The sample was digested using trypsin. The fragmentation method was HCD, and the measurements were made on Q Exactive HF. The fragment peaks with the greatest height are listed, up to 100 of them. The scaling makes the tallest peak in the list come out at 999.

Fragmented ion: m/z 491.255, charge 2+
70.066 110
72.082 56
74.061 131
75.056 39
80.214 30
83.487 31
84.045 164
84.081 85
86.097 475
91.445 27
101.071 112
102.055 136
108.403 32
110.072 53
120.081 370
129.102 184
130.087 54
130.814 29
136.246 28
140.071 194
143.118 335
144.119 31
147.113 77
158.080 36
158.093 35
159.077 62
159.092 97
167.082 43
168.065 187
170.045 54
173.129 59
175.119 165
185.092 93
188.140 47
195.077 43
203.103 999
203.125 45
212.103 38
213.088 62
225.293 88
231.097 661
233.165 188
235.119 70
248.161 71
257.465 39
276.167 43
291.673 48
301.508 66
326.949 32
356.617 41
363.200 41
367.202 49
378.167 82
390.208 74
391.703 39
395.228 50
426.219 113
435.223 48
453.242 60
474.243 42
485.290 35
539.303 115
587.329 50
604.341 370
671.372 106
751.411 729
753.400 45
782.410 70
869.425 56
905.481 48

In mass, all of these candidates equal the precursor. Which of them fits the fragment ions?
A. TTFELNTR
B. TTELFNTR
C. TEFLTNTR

Choice C (TEFLTNTR).

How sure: firm, 99%
Peak identities: 74.061 (a1) | 84.045 (imm. E-18) | 86.097 (imm. L/I) | 102.055 (imm. E) | 120.081 (imm. F) | 158.093 (y1-17) | 175.119 (y1) | 203.103 (a2) | 213.088 (b2-18) | 231.097 (b2) | 276.167 (y2) | 367.202 (y6-18(2+)) | 378.167 (b3) | 390.208 (y3) | 604.341 (y5) | 751.411 (y6)